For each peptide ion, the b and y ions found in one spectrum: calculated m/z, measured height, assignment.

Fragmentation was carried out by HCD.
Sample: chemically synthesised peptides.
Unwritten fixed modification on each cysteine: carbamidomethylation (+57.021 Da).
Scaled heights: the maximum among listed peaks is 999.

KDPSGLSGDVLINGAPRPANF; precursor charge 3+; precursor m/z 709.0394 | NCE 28
166.086	298	y1
244.129	23	b2
280.129	33	y2
351.190	78	y6^2
429.204	84	b9^2
448.219	67	y4
472.241	44	y9^2
478.738	92	b10^2
535.280	102	b11^2
585.325	34	y11^2
591.822	43	b12^2
598.320	89	b6
648.843	26	b13^2
677.354	101	b14^2
685.352	47	b7
701.373	999	y6
772.410	130	y7
829.432	407	y8
839.450	67	b17^2
857.400	241	b9
943.474	659	y9
956.468	504	b10
980.516	38	b20^2
1056.558	169	y10
1069.552	556	b11
1182.636	85	b12

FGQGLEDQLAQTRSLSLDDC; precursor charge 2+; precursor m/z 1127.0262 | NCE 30
179.048	606	y1
205.097	205	b2
294.075	509	y2
333.156	389	b3
390.177	312	b4
409.102	318	y3
503.261	146	b5
522.186	120	y4
609.218	198	y5
632.304	150	b6
633.293	46	y11^2
722.303	56	y6
747.331	156	b7
766.379	38	b14^2
809.335	27	y7
875.389	128	b8
965.436	298	y8
1038.006	19	b19^2
1059.510	53	b10
1066.483	572	y9
1194.542	440	y10
1265.579	999	y11
1378.663	446	y12
1444.718	98	b13
1506.722	212	y13
1531.750	40	b14
1621.749	326	y14
1644.834	85	b15
1731.866	41	b16
1750.791	247	y15
1863.875	40	y16
1920.897	90	y17

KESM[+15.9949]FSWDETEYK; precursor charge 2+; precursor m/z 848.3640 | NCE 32
147.113	420	y1
258.145	165	b2
310.176	999	y2
345.177	69	b3
439.219	120	y3
492.212	60	b4
540.266	292	y4
639.281	80	b5
669.309	260	y5
726.313	88	b6
784.316	257	y12^2
784.336	257	y6
912.392	107	b7
970.415	198	y7
1027.419	184	b8
1057.447	377	y8
1156.462	120	b9
1204.516	325	y9
1257.509	87	b10
1351.551	52	y10
1386.552	223	b11
1438.583	170	y11
1549.615	78	b12
1567.626	112	y12

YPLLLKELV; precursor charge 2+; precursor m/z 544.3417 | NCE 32
118.086	243	y1
231.170	146	y2
261.123	318	b2
374.207	263	b3
462.810	999	y8^2
487.292	172	b4
488.308	320	y4
600.376	113	b5
601.392	383	y5
714.476	628	y6
827.560	451	y7
857.513	192	b7
924.613	136	y8
970.597	153	b8

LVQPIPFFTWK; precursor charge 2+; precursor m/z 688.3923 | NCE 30
147.113	34	y1
213.160	279	b2
333.192	46	y2
341.218	242	b3
413.218	264	y6^2
434.240	78	y3
438.271	17	b4
469.760	20	y7^2
518.287	6	y8^2
551.355	11	b5
581.308	78	y4
582.316	32	y9^2
728.377	29	y5
825.429	727	y6
938.513	74	y7
1035.566	999	y8
1163.625	33	y9

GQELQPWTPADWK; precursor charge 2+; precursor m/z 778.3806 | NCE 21
147.113	24	y1
186.087	148	b2
315.130	278	b3
333.192	78	y2
428.214	271	b4
448.219	18	y3
452.222	1	y7^2
500.748	20	y8^2
519.256	4	y4
556.273	425	b5
564.777	27	y9^2
616.309	250	y5
621.319	8	y10^2
653.325	14	b6
685.841	24	y11^2
717.357	88	y6
749.870	3	y12^2
839.405	41	b7
903.436	27	y7
940.452	95	b8
1000.489	999	y8
1108.542	6	b10
1128.547	114	y9
1223.569	21	b11
1241.631	50	y10
1370.674	26	y11
1409.648	10	b12

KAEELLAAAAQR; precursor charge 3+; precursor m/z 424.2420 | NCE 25
175.119	103	y1
187.611	18	y3^2
200.139	17	b2
223.130	85	y4^2
258.648	106	y5^2
294.167	68	y6^2
303.178	144	y2
329.182	22	b3
342.700	78	b6^2
350.709	18	y7^2
374.215	611	y3
378.219	86	b7^2
407.251	10	y8^2
413.737	41	b8^2
445.252	999	y4
449.256	7	b9^2
458.225	103	b4
516.289	836	y5
548.803	40	b11^2
571.309	837	b5
587.326	758	y6
684.393	647	b6
700.410	44	y7
755.430	447	b7
826.467	183	b8
897.504	23	b9

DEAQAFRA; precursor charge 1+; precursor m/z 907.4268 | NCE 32
245.077	259	b2
246.156	48	y2
316.114	225	b3
393.224	53	y3
444.173	237	b4
464.262	66	y4
515.210	319	b5
592.320	118	y5
662.278	42	b6
663.357	607	y6
792.400	999	y7
818.379	179	b7

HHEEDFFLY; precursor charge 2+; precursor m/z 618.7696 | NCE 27
182.081	223	y1
267.109	4	b4^2
275.125	54	b2
295.165	223	y2
324.622	19	b5^2
398.156	85	b6^2
404.168	12	b3
442.234	6	y3
471.691	139	b7^2
528.233	40	b8^2
533.210	15	b4
648.237	84	b5
795.306	546	b6
942.374	999	b7
1055.458	226	b8